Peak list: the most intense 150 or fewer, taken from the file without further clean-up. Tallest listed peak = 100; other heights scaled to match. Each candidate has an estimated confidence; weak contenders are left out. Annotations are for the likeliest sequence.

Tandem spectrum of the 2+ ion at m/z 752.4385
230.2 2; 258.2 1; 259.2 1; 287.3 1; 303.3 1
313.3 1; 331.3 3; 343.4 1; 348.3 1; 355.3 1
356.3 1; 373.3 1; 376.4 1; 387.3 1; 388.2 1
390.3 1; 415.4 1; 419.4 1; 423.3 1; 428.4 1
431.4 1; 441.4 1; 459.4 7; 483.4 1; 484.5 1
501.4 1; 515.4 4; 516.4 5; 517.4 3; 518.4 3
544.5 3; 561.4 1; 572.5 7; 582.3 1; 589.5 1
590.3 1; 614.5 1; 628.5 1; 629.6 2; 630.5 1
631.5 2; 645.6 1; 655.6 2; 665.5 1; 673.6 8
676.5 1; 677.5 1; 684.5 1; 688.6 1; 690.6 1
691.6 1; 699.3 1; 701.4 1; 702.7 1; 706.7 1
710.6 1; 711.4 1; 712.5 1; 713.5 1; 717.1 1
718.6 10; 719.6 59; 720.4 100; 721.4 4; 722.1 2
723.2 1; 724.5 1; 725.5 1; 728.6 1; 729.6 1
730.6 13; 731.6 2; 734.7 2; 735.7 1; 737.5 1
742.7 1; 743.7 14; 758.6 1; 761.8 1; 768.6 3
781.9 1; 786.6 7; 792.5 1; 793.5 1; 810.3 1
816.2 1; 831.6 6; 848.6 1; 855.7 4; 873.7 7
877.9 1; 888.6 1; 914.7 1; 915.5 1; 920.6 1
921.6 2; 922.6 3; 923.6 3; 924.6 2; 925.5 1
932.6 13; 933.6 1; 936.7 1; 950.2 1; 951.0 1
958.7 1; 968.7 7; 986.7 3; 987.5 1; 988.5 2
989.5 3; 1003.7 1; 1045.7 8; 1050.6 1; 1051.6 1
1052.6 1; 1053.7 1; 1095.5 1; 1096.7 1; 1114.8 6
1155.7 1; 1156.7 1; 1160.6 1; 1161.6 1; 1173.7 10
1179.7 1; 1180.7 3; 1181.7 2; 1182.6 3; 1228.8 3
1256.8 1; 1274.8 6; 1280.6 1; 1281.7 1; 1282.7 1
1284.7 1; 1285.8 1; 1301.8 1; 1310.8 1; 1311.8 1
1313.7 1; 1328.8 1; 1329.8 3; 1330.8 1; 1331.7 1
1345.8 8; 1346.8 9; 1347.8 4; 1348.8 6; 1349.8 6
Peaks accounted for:
518.4 → y4
631.5 → y5
718.6 → y6
831.6 → y7
932.6 → y8
1045.7 → y9
1173.7 → y10
331.3 → b1
459.4 → b2
572.5 → b3
673.6 → b4
786.6 → b5
873.7 → b6
986.7 → b7
1114.8 → b8
1228.8 → b9
1329.8 → b10
655.6 → b4-H2O
768.6 → b5-H2O
855.7 → b6-H2O
968.7 → b7-H2O
544.5 → a3
743.7 → parent-H2O²⁺
933.6 → y8+i
987.5 → b7+i
1330.8 → b10+i
Candidate peptides:
#1 (+229.16)-TQLTISIQNTR (prob. 99%)
PTMs: a TMT 6/10/11-plex tag on the N-terminus
Molecular formula: C61[13C]4H115N18[15N]O21
Calculated mass: 1502.8619 Da
Mass error: +0.3 ppm
Explained intensity: 30%
From protein: Rho GTPase-activating protein 26 (ARHGAP26, Q9UNA1)
Location: 226-236
Species: Homo sapiens
Residues the ladder does not order: none

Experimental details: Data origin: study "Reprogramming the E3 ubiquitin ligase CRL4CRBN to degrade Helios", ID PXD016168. The sample was sourced from Homo sapiens. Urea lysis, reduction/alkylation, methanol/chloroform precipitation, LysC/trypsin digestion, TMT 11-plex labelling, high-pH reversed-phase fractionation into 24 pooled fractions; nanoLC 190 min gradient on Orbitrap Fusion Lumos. Conditions of this sample: run type: fraction series; strain: Jurkat; material: cells; health: T-cell acute lymphoblastic leukemia cell line; time: 4 hours; tmt channels: vehicle (DMSO) x3, ALV1 1 µM, ALV2 1 µM; fraction: 8. The protein sample was treated with trypsin for digestion. The instrument in this experiment was Orbitrap Fusion Lumos; ions were fragmented by CID. Fragment tolerance: 0.5 m/z.